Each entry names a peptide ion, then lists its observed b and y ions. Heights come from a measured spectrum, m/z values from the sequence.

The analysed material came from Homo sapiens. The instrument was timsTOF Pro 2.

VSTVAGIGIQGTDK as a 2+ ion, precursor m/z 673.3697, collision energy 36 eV
363.187 (100) "y3"
387.224 (100) "b4"
420.209 (74) "y4"
458.261 (85) "b5"
515.282 (64) "b6"
548.267 (27) "y5"
718.373 (57) "y7"
831.457 (75) "y8"
888.479 (23) "y9"
959.516 (67) "y10"
1058.584 (29) "y11"
1159.632 (70) "y12"

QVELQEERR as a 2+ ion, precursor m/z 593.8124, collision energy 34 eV
228.134 (92) "b2"
589.305 (22) "y4"
717.364 (77) "y5"
727.362 (71) "b6"
830.448 (27) "y6"
959.490 (100) "y7"

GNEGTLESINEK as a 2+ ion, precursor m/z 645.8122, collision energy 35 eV
276.155 (100) "y2"
390.198 (70) "y3"
459.183 (78) "b5"
503.282 (65) "y4"
572.267 (95) "b6"
590.314 (66) "y5"
719.357 (59) "y6"
832.441 (37) "y7"
933.489 (77) "y8"
990.510 (74) "y9"
1119.553 (94) "y10"